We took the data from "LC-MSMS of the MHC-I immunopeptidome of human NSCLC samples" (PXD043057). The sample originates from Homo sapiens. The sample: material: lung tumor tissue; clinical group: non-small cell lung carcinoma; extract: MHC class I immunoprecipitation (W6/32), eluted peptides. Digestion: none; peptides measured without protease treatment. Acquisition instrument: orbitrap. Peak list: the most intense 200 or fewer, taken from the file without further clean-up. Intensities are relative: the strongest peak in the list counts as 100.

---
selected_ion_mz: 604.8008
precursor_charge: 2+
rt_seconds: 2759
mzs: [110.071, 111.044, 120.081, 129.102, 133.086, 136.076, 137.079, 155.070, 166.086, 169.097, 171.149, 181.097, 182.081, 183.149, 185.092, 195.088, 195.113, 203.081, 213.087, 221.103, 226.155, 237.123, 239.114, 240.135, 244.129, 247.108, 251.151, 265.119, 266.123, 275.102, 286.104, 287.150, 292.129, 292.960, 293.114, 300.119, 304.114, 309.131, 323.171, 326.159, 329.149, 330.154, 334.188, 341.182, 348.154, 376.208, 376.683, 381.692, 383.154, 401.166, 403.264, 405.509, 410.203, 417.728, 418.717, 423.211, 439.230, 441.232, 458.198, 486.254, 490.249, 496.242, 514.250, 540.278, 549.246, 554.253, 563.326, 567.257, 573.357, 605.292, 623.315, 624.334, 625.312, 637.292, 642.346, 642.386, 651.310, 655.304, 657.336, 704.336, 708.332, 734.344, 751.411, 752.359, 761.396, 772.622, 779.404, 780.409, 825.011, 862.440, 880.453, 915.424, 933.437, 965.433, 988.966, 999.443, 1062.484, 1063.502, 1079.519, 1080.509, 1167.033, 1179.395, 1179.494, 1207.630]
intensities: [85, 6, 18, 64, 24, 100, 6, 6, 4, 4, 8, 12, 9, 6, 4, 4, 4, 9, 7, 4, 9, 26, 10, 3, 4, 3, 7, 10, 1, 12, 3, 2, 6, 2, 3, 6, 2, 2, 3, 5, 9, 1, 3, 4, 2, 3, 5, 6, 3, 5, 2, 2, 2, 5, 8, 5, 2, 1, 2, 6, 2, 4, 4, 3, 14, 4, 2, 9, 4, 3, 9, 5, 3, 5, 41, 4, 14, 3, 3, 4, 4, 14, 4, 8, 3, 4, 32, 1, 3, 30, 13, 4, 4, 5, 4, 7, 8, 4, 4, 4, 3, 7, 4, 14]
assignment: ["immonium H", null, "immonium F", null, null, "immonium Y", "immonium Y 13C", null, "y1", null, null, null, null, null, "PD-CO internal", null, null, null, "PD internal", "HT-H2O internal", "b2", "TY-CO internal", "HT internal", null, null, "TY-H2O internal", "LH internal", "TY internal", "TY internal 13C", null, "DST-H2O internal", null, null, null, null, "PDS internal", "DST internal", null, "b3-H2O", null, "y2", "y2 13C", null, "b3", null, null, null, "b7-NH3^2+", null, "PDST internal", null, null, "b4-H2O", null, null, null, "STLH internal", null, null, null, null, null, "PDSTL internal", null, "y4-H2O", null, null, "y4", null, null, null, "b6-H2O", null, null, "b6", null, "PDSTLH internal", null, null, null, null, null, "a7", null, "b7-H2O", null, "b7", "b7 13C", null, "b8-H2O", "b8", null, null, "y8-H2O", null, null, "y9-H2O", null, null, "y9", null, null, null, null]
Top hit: KPDSTLHTYF (prob. 99%)
Precursor mass error: -0.2 ppm
Matched intensity: 58%
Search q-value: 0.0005
Observed mass: 1207.587 Da
Residues the ladder does not order: S4-L6